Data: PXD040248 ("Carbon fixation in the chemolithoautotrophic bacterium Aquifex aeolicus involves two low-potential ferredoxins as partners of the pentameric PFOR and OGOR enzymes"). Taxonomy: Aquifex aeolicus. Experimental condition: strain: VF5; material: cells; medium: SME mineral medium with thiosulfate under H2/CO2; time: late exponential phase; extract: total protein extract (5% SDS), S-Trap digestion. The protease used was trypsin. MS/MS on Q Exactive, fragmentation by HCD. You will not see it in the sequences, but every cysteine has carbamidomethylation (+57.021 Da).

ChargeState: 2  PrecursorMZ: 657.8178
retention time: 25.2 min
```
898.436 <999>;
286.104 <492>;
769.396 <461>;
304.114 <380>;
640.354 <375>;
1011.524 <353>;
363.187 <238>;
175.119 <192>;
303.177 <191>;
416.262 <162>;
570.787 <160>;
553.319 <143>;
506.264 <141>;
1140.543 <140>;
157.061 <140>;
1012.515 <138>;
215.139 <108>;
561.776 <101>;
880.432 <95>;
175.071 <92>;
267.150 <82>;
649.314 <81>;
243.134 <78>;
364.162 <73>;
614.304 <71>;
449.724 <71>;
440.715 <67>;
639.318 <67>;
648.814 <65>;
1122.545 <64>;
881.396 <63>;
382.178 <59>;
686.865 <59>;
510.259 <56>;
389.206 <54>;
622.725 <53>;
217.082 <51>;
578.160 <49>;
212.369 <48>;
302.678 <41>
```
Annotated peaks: 175.119 is y(1) | 303.177 is y(2) | 416.262 is y(3) | 553.319 is y(4) | 640.354 is y(5) | 769.396 is y(6) | 898.436 is y(7) | 449.724 is y(7)++ | 1011.524 is y(8) | 506.264 is y(8)++ | 570.787 is y(9)++ | 614.304 is y(10)++ | 175.071 is b(2) | 304.114 is b(3) | 880.432 is y(7)-H2O | 440.715 is y(7)-H2O++ | 1122.545 is y(9)-H2O | 561.776 is y(9)-H2O++ | 157.061 is b(2)-H2O | 286.104 is b(3)-H2O | 648.814 is prec-H2O++ | 215.139 is EI-CO internal | 217.082 is SE internal | 243.134 is EI internal | 649.314 is prec-H2O++ isotope
Candidate: SSEIEESHIQR
Certainty: high, 99%
Modified residues: none
Formula: C53H87N17O22
Precursor mass error: -0.1 ppm
Protein match: Cell division protein FtsA (ftsA, O66808)
Location: 102-112
Precursor neutral mass: 1313.621 Da